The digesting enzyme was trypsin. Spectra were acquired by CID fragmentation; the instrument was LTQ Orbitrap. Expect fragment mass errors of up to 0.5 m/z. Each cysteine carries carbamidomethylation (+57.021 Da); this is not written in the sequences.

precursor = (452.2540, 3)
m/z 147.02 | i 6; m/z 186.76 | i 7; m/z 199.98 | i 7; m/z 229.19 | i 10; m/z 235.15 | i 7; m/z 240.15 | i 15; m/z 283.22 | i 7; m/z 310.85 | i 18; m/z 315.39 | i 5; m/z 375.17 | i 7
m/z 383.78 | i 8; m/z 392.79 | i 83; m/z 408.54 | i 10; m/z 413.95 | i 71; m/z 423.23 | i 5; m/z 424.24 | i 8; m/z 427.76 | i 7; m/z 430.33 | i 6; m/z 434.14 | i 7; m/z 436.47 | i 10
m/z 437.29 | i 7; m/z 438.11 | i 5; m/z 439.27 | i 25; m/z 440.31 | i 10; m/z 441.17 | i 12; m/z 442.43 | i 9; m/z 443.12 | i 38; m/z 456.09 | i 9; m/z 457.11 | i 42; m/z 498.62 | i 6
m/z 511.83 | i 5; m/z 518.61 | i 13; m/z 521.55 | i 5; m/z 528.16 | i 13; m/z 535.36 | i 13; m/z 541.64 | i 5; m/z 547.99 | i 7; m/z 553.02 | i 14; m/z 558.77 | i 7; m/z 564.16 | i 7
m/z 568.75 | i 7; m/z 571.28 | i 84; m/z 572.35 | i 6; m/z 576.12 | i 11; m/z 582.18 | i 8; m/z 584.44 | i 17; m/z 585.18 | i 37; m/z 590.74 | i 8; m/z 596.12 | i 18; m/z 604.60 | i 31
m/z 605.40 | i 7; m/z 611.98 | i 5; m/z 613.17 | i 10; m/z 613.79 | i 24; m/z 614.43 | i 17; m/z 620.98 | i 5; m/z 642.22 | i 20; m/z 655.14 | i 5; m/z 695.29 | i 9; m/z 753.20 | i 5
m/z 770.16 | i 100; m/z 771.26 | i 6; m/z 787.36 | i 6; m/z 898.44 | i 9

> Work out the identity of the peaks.
  147.02 y1 +K
  457.11 y5
  392.79 y8^2 +AQK
  528.16 y10^2 +RD
  413.95 y12^3 +AI
  456.09 b4
  571.28 b5 +D
  642.22 b6 +A
  770.16 b7 +Q
  898.44 b8 +K
  604.60 b12^2
  199.98 y2-H2O
  553.02 b5-H2O
  439.27 y5-H2O or b4-NH3
  585.18 y6 or y11^2
  572.35 b5 M+1
  771.26 b7 M+1

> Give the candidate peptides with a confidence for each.
1) DAIRDAQKPAAAK: 0.99